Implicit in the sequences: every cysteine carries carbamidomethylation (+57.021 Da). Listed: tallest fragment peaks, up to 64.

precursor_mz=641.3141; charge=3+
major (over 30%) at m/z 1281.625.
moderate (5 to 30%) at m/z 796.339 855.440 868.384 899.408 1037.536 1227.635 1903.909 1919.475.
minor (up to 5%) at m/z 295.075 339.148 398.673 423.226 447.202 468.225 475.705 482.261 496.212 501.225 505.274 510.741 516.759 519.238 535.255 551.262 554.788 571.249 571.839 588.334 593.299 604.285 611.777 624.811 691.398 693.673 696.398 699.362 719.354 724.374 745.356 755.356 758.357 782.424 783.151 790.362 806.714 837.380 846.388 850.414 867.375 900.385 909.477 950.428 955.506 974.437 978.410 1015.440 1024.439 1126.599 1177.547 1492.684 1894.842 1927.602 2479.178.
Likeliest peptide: LVEAHGTFVTATCTVCR
Confidence: highly likely, 90%
Calculated mass: 1920.9186 Da | Precursor mass error: +1.0 ppm | Share of listed intensity explained: 19% | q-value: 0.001 | Source protein: NAD-dependent protein deacetylase sirtuin-3 (Sirt3, Q8R104) | Organism: Mus musculus | Neutral mass: 1920.920 Da | Order not fixed by the main ion series: L1-A4, H5-F8, V9-T10, C13-R17
Peak identities: 339.148 y5-18(2+), 398.673 y6(2+), 475.705 y8-18(2+), 554.788 b11-18(2+), 755.356 y13(2+), 796.339 y6, 846.388 y15-18(2+), 855.440 b8, 867.375 y7, 950.428 y8-18, 1037.536 b10-18, 1126.599 b11, 1227.635 b12, 1492.684 y13-17

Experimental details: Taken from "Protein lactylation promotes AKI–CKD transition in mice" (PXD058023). Species sampled: Mus musculus. Sample details: material: kidney. Proteolysis: trypsin. Acquired on timsTOF Pro. Where isotope peaks gave a fragment's charge, it was converted to its singly charged m/z.